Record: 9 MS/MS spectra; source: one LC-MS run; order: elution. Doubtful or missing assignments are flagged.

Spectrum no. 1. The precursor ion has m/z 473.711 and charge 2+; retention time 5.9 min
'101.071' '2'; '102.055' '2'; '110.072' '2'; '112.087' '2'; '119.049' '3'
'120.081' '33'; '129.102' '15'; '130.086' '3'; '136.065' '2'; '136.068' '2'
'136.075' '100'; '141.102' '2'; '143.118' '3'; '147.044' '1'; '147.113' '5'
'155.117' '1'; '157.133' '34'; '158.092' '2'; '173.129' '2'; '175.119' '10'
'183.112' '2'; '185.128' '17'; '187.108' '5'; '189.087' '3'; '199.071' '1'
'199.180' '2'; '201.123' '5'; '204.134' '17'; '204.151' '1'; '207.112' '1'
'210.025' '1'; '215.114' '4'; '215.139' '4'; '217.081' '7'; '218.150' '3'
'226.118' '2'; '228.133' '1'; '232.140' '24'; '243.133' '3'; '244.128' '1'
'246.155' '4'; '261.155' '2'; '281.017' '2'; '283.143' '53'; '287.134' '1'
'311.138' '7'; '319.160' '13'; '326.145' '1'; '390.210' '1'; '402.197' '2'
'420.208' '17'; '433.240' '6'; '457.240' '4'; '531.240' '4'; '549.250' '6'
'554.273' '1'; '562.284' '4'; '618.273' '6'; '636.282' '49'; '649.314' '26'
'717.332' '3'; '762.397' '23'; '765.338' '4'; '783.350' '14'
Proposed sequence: YFSETD[Carbamidomethyl]K - moderate, 75%; none of these - very low, 25%
Peak annotations:
147.113 y_1+
319.160 y_2+
420.208 y_3+
549.250 y_4+
636.282 y_5+
783.350 y_6+
311.138 b_2+
129.102 y_1-H2O+
130.086 y_1-NH3+
402.197 y_3-H2O+
531.240 y_4-H2O+
618.273 y_5-H2O+
765.338 y_6-H2O+
283.143 a_2+
189.087 internal-SE-CO
199.071 internal-SE-H2O
217.081 internal-SE
102.055 Imm-E
120.081 Imm-F
136.075 Imm-Y

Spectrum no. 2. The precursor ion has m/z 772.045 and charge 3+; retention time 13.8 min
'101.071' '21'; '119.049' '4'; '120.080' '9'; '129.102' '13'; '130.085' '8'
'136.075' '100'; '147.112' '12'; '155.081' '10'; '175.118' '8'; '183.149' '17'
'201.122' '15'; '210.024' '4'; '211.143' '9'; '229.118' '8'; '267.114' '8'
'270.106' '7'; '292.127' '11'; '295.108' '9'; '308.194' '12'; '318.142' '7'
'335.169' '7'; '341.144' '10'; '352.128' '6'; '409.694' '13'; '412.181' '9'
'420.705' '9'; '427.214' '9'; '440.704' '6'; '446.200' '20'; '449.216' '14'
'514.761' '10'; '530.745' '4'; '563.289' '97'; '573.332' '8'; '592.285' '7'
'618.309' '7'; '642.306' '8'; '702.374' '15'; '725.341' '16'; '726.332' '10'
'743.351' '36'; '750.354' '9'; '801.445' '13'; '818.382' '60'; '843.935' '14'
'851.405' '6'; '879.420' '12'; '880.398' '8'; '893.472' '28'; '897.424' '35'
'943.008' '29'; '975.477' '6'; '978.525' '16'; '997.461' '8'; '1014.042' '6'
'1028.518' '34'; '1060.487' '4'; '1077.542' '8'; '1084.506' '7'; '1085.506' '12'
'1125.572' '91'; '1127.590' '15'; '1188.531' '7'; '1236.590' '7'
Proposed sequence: TPLDTTNPGYQPPLPESETQK with an M+1 precursor - high, 85%; none of these - very low, 15%
Mods: none
Peak annotations:
147.112 y_1+
592.285 y_5+
818.382 y_7+
409.694 y_7++
1028.518 y_9+
514.761 y_9++
1125.572 y_10+
563.289 y_10++
427.214 b_4+
743.351 b_7+
897.424 b_9+
1060.487 b_10+
1188.531 b_11+
129.102 y_1-H2O+
130.085 y_1-NH3+
1236.590 y_11-NH3+
618.309 y_11-H2O++
725.341 b_7-H2O+
726.332 b_7-NH3+
879.420 b_9-H2O+
880.398 b_9-NH3+
155.081 internal-PG
183.149 internal-PL-CO
201.122 internal-LD-CO
211.143 internal-PL
229.118 internal-LD
292.127 internal-YQ
308.194 internal-PPL
318.142 internal-PGY
446.200 internal-PGYQ
642.306 internal-PLDTTN
101.071 Imm-Q
136.075 Imm-Y

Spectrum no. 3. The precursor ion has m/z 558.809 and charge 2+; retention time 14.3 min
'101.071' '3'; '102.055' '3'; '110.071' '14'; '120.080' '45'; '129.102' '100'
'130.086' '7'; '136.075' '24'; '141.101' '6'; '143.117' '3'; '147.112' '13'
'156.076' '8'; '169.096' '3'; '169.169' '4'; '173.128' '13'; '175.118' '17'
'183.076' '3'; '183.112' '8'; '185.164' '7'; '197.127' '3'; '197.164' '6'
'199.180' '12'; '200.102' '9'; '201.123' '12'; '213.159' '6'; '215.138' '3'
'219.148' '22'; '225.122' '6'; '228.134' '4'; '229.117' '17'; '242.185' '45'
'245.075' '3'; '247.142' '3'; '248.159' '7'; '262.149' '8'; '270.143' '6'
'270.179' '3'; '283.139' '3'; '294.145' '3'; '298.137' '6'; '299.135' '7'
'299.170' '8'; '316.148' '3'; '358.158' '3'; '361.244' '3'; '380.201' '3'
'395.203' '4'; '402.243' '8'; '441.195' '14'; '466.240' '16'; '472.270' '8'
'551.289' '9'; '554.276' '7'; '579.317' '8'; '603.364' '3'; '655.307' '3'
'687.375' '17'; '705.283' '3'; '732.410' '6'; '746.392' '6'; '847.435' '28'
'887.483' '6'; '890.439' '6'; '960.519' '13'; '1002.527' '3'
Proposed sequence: IDSLGLDGIGR with an M+1 precursor - moderate, 80%; none of these - very low, 20%
Peak annotations:
175.118 y_1+
402.243 y_4+
687.375 y_7+
887.483 y_9+
229.117 b_2+
316.148 b_3+
298.137 b_3-H2O+
201.123 a_2+

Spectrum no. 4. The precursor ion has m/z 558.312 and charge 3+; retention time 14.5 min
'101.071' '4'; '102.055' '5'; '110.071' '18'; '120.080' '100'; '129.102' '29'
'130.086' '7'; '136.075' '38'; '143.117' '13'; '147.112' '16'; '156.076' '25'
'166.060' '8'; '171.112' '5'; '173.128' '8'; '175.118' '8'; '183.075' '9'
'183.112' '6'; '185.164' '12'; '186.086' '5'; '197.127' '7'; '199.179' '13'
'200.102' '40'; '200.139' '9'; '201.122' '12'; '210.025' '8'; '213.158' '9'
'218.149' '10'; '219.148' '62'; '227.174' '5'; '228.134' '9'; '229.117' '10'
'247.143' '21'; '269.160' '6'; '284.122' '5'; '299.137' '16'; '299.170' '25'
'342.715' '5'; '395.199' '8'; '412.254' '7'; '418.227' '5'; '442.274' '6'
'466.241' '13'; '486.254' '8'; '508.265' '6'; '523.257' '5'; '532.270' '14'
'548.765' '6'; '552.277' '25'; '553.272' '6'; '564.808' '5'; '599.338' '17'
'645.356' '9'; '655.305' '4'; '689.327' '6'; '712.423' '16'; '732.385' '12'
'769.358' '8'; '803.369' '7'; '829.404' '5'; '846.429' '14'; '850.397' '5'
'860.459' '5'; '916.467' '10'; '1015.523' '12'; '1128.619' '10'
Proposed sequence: ILKEDILN[Deamidated]SLNAEAK with an M+1 precursor - low, 55%; ILKEDILNSLNAEAK with an M+2 precursor - very low, 30%
A deamidated peptide is hard to tell from a heavier isotope of the unmodified one.
Peak annotations for the leading candidate:
147.112 y_1+
218.149 y_2+
418.227 y_4+
532.270 y_5+
645.356 y_6+
732.385 y_7+
227.174 b_2+
599.338 b_5+
712.423 b_6+
129.102 y_1-H2O+
130.086 y_1-NH3+
200.139 y_2-H2O+
201.122 y_2-NH3+
829.404 y_8-H2O+
199.179 a_2+
102.055 Imm-E

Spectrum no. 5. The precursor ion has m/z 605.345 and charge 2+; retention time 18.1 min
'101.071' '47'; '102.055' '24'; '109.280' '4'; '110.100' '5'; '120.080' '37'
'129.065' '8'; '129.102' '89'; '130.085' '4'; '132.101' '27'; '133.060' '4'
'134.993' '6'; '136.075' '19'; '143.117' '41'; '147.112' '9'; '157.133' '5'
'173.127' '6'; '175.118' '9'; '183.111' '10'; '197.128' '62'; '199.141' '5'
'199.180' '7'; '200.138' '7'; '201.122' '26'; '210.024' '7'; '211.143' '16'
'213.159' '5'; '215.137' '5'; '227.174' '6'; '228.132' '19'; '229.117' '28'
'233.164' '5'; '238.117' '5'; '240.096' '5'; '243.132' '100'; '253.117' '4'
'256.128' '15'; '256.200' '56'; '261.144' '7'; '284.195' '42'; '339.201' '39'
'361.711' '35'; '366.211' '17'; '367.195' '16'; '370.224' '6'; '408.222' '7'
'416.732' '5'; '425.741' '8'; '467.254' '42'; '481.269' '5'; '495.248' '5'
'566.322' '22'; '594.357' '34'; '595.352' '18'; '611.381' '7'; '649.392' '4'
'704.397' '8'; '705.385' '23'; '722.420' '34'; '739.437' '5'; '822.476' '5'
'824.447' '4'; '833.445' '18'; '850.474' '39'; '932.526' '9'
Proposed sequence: [Formyl]-NLKPLQQVEI - moderate, 65%; none of these - very low, 35%
Peak annotations:
132.101 y_1+
261.144 y_2+
256.128 b_2+
481.269 b_4+
594.357 b_5+
722.420 b_6+
361.711 b_6++
850.474 b_7+
425.741 b_7++
243.132 y_2-H2O+
238.117 b_2-H2O+
366.211 b_3-H2O+
367.195 b_3-NH3+
704.397 b_6-H2O+
705.385 b_6-NH3+
833.445 b_7-NH3+
416.732 b_7-H2O++
932.526 b_8-NH3+
228.132 a_2+
822.476 a_7+
339.201 internal-PLQ
101.071 Imm-Q
102.055 Imm-E

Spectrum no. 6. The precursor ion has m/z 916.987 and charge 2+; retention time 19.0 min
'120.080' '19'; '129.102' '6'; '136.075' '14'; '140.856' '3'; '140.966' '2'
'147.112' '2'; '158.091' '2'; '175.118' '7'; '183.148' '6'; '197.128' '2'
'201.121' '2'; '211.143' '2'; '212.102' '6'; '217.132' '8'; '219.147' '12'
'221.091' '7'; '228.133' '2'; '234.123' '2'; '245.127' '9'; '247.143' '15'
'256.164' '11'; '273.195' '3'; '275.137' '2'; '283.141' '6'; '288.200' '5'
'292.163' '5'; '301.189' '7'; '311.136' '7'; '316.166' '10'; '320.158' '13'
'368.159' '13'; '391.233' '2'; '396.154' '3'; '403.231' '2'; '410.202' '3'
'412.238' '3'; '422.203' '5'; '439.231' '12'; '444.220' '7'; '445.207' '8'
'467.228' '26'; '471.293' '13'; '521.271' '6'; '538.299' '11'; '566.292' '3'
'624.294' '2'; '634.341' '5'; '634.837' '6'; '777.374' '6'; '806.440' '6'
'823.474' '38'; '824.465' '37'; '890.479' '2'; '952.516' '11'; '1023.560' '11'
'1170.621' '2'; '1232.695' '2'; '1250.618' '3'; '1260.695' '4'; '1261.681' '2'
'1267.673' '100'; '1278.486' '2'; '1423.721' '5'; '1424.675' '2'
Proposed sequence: VFYGVPFAQ[Deamidated]PPVNQLR - high, 90%; VFYGVPFAQPPVNQ[Deamidated]LR - very low, 5%
Localization is not certain.
Mods: deamidation on Q9
Peak annotations for the leading candidate:
175.118 y_1+
288.200 y_2+
823.474 y_7+
952.516 y_8+
1023.560 y_9+
1170.621 y_10+
1267.673 y_11+
634.341 y_11++
247.143 b_2+
410.202 b_3+
467.228 b_4+
566.292 b_5+
158.091 y_1-NH3+
806.440 y_7-NH3+
219.147 a_2+
439.231 a_4+
538.299 a_5+
197.128 internal-VP
217.132 internal-PF-CO
221.091 internal-YG
245.127 internal-PF
283.141 internal-FY-CO
311.136 internal-FY
316.166 internal-PFA
320.158 internal-YGV
368.159 internal-FYG
445.207 internal-PFAQ[Deamidated]
120.080 Imm-F
136.075 Imm-Y
634.837 y_11++ M+1

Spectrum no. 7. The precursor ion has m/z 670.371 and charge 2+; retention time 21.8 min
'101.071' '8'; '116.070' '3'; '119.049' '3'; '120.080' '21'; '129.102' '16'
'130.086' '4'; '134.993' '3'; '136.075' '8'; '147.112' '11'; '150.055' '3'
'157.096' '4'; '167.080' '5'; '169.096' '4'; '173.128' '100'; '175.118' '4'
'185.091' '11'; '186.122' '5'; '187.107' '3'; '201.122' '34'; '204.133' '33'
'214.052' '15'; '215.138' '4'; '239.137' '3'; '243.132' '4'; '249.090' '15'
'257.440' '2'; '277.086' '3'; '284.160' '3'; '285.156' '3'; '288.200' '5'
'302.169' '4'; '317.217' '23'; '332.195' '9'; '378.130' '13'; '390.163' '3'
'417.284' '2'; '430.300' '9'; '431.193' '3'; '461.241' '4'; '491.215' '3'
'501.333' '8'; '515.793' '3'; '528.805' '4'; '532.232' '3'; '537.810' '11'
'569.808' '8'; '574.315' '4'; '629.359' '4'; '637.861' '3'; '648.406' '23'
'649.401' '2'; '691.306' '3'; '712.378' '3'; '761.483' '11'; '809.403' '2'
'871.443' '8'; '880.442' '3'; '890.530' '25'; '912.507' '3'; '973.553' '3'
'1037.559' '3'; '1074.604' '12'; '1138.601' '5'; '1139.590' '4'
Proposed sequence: TVTM[Oxidation]EIFALLGK with an M+1 precursor - very high, 99%
Mods: oxidation on M4
Peak annotations:
147.112 y_1+
204.133 y_2+
317.217 y_3+
430.300 y_4+
501.333 y_5+
648.406 y_6+
761.483 y_7+
890.530 y_8+
1037.559 y_9+
1138.601 y_10+
569.808 y_10++
201.122 b_2+
302.169 b_3+
129.102 y_1-H2O+
130.086 y_1-NH3+
186.122 y_2-H2O+
187.107 y_2-NH3+
537.810 y_10-CH4SO++
284.160 b_3-H2O+
431.193 b_4-H2O+
173.128 a_2+
215.138 internal-EI-CO
243.132 internal-EI
249.090 internal-TM[Oxidation]
277.086 internal-M[Oxidation]E
332.195 internal-IFA
378.130 internal-TM[Oxidation]E
491.215 internal-TM[Oxidation]EI
120.080 Imm-F

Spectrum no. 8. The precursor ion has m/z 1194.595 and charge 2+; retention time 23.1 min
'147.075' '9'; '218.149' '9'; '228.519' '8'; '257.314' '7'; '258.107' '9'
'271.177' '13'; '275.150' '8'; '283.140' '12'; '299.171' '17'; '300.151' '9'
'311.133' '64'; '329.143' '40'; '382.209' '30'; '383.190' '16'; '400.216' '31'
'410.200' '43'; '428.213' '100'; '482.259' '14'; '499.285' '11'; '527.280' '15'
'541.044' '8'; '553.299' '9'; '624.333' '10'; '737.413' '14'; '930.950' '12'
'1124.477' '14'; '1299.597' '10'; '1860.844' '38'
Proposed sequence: EAGAVVPTSFEDFSNVIAATYAK with an M+1 precursor - high, 90%
Mods: none
Peak annotations:
218.149 y_2+
482.259 y_4+
553.299 y_5+
737.413 y_7+
930.950 y_17++
258.107 b_3+
329.143 b_4+
428.213 b_5+
527.280 b_6+
624.333 b_7+
311.133 b_4-H2O+
410.200 b_5-H2O+
400.216 a_5+
499.285 a_6+
299.171 internal-AGAV

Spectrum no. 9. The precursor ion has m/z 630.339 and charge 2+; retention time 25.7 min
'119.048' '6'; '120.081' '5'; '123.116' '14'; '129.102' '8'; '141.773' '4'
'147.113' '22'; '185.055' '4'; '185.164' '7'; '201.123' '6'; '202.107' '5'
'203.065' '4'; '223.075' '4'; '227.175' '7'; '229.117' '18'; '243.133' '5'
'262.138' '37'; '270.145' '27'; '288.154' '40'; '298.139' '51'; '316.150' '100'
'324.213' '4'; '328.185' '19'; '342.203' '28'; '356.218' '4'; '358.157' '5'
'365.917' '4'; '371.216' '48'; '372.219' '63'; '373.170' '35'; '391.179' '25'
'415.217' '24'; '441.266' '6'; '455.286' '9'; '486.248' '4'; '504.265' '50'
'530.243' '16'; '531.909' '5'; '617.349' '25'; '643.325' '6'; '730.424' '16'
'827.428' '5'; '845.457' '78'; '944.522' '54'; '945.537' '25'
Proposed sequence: [Formyl]-SSLVDLLLEDK - moderate, 80%; none of these - very low, 20%
Peak annotations:
147.113 y_1+
262.138 y_2+
391.179 y_3+
504.265 y_4+
617.349 y_5+
730.424 y_6+
845.457 y_7+
944.522 y_8+
203.065 b_2+
316.150 b_3+
415.217 b_4+
530.243 b_5+
643.325 b_6+
129.102 y_1-H2O+
373.170 y_3-H2O+
486.248 y_4-H2O+
185.055 b_2-H2O+
298.139 b_3-H2O+
288.154 a_3+
201.123 internal-SL
227.175 internal-LL
229.117 internal-DL
243.133 internal-LE
328.185 internal-LVD
342.203 internal-DLL
356.218 internal-LLE
358.157 internal-LED
441.266 internal-LVDL
455.286 internal-DLLL

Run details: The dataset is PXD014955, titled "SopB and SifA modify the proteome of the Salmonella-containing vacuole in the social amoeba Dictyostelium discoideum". The study's record names Dictyostelium discoideum and Salmonella enterica subsp. enterica serovar Typhimurium str. 14028S. Sample details: fraction: gel slice 5. Digestion enzyme: trypsin. Measured on Q Exactive (HCD).